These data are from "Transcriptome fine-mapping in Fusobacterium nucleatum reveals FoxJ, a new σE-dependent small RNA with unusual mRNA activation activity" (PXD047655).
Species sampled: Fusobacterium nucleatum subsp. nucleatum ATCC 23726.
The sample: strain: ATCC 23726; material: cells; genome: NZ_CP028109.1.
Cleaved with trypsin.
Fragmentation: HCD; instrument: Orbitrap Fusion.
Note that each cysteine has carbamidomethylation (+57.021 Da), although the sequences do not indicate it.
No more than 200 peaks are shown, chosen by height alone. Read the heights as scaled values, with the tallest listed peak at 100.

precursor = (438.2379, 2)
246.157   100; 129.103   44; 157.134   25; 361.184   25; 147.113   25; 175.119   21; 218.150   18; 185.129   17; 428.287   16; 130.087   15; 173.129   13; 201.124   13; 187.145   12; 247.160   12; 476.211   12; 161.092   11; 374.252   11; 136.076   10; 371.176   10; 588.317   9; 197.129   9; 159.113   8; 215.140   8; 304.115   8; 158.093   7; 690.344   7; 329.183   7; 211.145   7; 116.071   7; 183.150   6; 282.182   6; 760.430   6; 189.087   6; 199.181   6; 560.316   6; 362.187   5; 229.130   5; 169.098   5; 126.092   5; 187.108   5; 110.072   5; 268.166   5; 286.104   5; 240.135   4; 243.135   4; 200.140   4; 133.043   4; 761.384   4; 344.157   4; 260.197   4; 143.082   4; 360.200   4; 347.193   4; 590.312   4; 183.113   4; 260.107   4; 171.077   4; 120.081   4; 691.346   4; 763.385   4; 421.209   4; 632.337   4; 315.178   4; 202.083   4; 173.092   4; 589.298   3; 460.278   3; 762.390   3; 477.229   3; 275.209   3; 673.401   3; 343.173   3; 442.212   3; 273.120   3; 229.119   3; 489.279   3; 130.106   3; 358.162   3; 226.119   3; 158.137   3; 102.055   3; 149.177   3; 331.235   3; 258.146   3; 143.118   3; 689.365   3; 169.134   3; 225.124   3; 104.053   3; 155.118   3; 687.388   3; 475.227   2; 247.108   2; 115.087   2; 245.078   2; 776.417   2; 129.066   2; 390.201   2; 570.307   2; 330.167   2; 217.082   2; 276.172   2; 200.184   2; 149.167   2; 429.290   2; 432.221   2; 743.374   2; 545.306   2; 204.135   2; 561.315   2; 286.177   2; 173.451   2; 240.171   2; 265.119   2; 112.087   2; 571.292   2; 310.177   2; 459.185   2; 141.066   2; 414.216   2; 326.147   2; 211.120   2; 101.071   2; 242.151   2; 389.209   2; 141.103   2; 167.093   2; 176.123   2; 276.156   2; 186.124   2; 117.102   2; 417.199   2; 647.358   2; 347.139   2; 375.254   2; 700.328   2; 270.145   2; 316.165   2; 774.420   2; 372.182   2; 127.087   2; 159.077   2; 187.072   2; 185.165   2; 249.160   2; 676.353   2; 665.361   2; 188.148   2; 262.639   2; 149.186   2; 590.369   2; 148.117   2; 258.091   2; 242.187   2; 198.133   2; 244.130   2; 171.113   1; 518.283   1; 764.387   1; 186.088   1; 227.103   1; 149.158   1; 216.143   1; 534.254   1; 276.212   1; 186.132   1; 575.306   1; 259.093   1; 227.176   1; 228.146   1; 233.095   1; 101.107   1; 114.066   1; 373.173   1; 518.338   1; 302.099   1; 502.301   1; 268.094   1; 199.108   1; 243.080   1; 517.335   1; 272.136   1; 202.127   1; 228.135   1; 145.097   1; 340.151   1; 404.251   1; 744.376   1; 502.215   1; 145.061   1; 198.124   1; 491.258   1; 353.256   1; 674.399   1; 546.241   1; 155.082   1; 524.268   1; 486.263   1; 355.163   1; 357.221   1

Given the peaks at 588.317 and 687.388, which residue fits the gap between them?
Observed difference: 99.071. Matching residue: valine (V). Residue mass: 99.068.

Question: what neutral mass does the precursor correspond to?
Neutral mass = 2 × (m/z − 1.00728) = 874.461 Da.

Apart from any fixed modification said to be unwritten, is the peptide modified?
No modifications to list.

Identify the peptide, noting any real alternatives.
1. TSVCPLAK - high, 99%

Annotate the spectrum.
mz,ion
147.11,y1
218.15,y2
331.24,y3
428.29,y4
588.32,y5
687.39,y6
774.42,y7
189.09,b2
129.10,y1-H2O
130.09,y1-NH3
200.14,y2-H2O
201.12,y2-NH3
571.29,y5-NH3
171.08,b2-H2O
270.15,b3-H2O
161.09,a2
101.11,imm(K)
133.04,imm(C(cam))
130.11,y1-H2O isotope
148.12,y1 isotope
202.13,y2-NH3 isotope
429.29,y4 isotope
Likely also present: ISTDIEAK (2+, m/z 438.74): y3 347.19, b4 417.20, y4 460.28, y5 575.31, y6 676.35, y7 763.39